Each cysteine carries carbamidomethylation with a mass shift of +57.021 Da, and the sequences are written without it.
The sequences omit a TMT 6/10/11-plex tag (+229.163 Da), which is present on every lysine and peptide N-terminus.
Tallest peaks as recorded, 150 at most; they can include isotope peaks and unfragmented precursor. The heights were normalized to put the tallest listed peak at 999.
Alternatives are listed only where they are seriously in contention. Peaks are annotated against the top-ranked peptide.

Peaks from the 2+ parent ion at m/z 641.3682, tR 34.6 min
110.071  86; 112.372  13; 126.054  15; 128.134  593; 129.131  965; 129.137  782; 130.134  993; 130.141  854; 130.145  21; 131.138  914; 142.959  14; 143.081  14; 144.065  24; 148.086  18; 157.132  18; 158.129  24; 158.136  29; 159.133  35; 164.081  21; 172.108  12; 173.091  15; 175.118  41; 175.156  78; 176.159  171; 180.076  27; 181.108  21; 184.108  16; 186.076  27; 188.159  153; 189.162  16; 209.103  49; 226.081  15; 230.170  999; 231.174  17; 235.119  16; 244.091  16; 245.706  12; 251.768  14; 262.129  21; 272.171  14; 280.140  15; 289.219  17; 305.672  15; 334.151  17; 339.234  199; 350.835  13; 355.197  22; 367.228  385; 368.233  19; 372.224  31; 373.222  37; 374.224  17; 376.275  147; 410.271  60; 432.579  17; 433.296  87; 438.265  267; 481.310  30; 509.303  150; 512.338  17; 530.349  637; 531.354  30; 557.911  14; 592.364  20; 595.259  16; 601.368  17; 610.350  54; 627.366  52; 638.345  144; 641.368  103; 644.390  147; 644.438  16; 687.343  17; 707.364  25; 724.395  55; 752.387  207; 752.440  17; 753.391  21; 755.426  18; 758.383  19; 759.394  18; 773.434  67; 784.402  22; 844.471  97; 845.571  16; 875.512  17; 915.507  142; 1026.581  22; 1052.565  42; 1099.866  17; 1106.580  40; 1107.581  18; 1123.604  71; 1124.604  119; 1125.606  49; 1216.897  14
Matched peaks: 376.275 = y1, 433.296 = y2, 530.349 = y3, 644.390 = y4, 773.434 = y5, 844.471 = y6, 915.507 = y7, 367.228 = b1, 438.265 = b2, 509.303 = b3, 638.345 = b4, 752.387 = b5, 512.338 = y3-H2O, 627.366 = y4-NH3, 755.426 = y5-H2O, 339.234 = a1, 410.271 = a2, 481.310 = a3, 610.350 = a4, 724.395 = a5, 641.368 = parent²⁺, 143.081 = internal AA, 226.081 = internal EN-H2O, 244.091 = internal EN, 110.071 = Imm-H, 230.170 = tag ion, 128.134 = reporter, 129.131 = reporter, 129.137 = reporter, 130.134 = reporter, 130.141 = reporter, 130.145 = reporter, 131.138 = reporter, 231.174 = tag ion isotope, 368.233 = b1 isotope, 531.354 = y3 isotope, 753.391 = b5 isotope
What it could be: {"HAAENPGK": 0.99}
Modified residues: only the fixed ones; Molecular formula: C50[13C]8H94N14[15N]2O16; Bond coverage: 7 of 7; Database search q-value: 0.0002; From protein: Heterogeneous nuclear ribonucleoprotein U (HNRNPU, Q00839); Protein positions: 517-524; Organism: Homo sapiens; Order not shown by the fragments: none

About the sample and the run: Sampled organism(s): Homo sapiens. Sample conditions: strain: KKU-100; material: biliary tract cancer cells; extract: whole proteome. Proteins were proteolysed with trypsin. Measurements were performed with Q Exactive as the instrument.